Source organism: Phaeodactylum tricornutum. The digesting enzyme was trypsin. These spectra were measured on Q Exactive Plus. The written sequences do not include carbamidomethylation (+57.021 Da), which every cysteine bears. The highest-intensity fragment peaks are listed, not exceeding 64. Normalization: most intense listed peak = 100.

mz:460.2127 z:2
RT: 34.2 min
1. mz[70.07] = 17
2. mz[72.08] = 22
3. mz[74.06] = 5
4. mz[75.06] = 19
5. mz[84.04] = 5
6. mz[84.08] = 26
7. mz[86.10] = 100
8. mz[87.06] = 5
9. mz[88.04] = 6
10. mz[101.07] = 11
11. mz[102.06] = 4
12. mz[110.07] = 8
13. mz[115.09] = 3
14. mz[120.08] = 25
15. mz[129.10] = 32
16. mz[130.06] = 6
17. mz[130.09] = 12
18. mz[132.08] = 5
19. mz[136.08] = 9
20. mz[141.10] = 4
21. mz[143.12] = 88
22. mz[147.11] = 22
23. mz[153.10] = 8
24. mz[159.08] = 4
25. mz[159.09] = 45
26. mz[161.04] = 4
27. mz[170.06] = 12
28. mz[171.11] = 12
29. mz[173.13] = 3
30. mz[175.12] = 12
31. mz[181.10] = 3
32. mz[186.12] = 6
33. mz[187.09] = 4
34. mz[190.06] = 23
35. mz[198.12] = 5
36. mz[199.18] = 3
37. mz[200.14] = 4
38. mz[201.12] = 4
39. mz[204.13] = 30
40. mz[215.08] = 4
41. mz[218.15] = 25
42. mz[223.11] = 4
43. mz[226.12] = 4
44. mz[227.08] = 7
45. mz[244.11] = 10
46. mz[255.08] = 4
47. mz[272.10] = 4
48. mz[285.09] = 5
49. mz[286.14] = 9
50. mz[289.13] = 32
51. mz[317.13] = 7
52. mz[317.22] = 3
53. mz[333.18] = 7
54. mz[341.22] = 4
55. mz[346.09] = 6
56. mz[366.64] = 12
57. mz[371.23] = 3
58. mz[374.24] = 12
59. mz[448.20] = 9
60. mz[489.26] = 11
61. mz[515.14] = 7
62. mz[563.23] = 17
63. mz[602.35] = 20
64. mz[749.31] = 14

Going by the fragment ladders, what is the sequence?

With a charge of 2+, the precursor at m/z 460.2127 amounts to 918.411 Da as a neutral molecule.

y ions read from the C-terminal end; the starting point is water plus a proton (19.018):
y1 147.11: +128.09 = K
y2 218.15: +71.04 = A
y3 333.18: +115.03 = D
y4 448.20: +115.02 = D
y5 563.23: +115.03 = D
y6 749.31: +186.08 = W
Spacing between the final y ion and MH+: 170.11 = tentatively A + V, or G + L/I, order unknown

The steps fix [gap 170.11]WDDDAK, where a mass stands for residues that they leave open.

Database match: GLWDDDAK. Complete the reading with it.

- GL: calculated 170.106, observed 170.11
Peptide mass: 918.408 Da (calculated).

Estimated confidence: 0.99
What each peak is:
147.11,y1
218.15,y2
333.18,y3
448.20,y4
563.23,y5
749.31,y6
171.11,b2
129.10,y1-H2O
130.09,y1-NH3
200.14,y2-H2O
201.12,y2-NH3
366.64,y6-NH3^2+
153.10,b2-H2O
143.12,a2
346.09,internal-DDD
84.08,imm. K-NH3
86.10,imm. L/I
88.04,imm. D
159.09,imm. W